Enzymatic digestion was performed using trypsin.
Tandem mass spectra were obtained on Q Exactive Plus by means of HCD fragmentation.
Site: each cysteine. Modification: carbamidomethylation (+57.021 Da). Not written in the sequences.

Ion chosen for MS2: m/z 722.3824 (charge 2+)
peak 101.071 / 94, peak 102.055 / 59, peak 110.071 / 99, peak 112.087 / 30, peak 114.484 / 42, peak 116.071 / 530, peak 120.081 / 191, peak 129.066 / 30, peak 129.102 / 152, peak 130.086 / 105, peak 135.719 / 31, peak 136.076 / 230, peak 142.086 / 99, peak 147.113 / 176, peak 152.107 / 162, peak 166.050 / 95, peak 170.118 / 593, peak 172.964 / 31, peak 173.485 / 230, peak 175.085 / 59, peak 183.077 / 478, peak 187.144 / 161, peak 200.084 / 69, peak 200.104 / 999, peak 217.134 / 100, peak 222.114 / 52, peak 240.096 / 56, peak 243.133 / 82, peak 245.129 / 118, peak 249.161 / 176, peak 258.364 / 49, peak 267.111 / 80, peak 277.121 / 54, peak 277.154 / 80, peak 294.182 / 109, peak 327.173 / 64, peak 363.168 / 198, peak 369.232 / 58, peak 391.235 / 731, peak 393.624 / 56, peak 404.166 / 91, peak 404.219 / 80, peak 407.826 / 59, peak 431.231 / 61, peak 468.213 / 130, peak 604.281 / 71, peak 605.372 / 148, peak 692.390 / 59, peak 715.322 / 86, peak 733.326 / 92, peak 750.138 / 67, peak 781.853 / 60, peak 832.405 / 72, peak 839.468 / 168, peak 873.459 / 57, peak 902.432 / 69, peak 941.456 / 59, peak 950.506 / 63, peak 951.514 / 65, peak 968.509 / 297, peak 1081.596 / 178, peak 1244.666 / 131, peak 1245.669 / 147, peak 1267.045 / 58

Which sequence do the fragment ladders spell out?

In neutral form, the 2+ precursor at m/z 722.3824 has a mass of 1442.750 Da.

y series, C-terminal end first, starting from the mass of water plus a proton (19.018):
y1 147.113: +128.095 = K
y2 294.182: +147.069 = F
y3 391.235: +97.053 = P
y(n) 605.372: +214.137 = a gap consistent with L/I + T
y(n) 839.468: +234.096 = a gap consistent with A + Y, or F + S, or H + P
y(n) 968.509: +129.041 = E
y(n) 1081.596: +113.087 = L/I
y(n) 1244.666: +163.070 = Y
End of the y ladder to MH+: 199.09 = a gap consistent with A + Q

Start at 1.007 (a proton) and follow the b series from the N-terminus:
b2 200.104: +199.097 = a gap consistent with A + Q
b3 363.168: +163.064 = Y

These singly charged ions give only part of the sequence: <gap 199.097>YLE<gap 234.096><gap 214.137>PFK. L = Leu or Ile.

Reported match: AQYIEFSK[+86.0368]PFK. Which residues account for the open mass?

AQ accounts for the 199.097 gap (calc. 199.096).
FS accounts for the 234.096 gap (calc. 234.100).
K[+86.0368] accounts for the 214.137 gap (calc. 214.132).
Its calculated mass is 1442.745 Da, and the precursor gives 1442.750.

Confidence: strong
Matched peaks: immonium Q 101.071 | immonium E 102.055 | immonium F 120.081 | y1-H2O 129.102 | y1-NH3 130.086 | immonium Y 136.076 | y1 147.113 | b2-NH3 183.077 | b2 200.104 | internal-PF-CO 217.134 | internal-IE 243.133 | internal-PF 245.129 | internal-EF 277.121 | y2-NH3 277.154 | y2 294.182 | b3 363.168 | y3 391.235 | y4 605.372 | y6 839.468 | y7-H2O 950.506 | y7-H2O 13C 951.514 | y7 968.509 | y8 1081.596 | y9 1244.666 | y9 13C 1245.669